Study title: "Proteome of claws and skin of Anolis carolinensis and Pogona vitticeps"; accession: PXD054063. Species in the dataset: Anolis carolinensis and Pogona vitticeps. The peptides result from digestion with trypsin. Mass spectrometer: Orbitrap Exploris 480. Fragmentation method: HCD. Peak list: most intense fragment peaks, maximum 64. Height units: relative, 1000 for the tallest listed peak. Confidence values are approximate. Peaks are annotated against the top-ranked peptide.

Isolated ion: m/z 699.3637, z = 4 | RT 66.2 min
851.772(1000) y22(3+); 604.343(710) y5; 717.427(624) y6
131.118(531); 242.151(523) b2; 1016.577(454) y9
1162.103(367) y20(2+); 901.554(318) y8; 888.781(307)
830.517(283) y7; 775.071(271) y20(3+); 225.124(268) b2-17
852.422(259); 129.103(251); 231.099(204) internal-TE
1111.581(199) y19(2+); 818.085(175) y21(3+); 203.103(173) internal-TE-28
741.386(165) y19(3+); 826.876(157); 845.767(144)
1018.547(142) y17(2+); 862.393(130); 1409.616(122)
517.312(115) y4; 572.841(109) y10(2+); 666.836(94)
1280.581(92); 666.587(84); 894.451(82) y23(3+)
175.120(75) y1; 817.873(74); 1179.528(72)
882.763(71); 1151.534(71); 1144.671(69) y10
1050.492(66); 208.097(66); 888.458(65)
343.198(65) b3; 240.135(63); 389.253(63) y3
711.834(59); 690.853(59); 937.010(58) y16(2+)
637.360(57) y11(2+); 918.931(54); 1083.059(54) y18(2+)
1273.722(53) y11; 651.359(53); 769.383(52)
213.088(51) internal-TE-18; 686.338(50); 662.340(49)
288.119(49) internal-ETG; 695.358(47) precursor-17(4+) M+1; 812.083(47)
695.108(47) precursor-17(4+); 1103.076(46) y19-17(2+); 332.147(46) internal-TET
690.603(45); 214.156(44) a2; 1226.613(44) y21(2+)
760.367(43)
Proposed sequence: LQTETGEYSRQVEEKDALISQLTR
Conf.: near certain
Other possibilities: none found
PTMs: none
Calculated monoisotopic mass: 2793.4145 Da
Error: +4.0 ppm
Protein: Myosin-4-like (LOC110075058, A0ABM5FMB9)
Taxon: Pogona vitticeps
Measured neutral mass: 2793.426 Da
Order taken from the database: S9-E13, L22-T23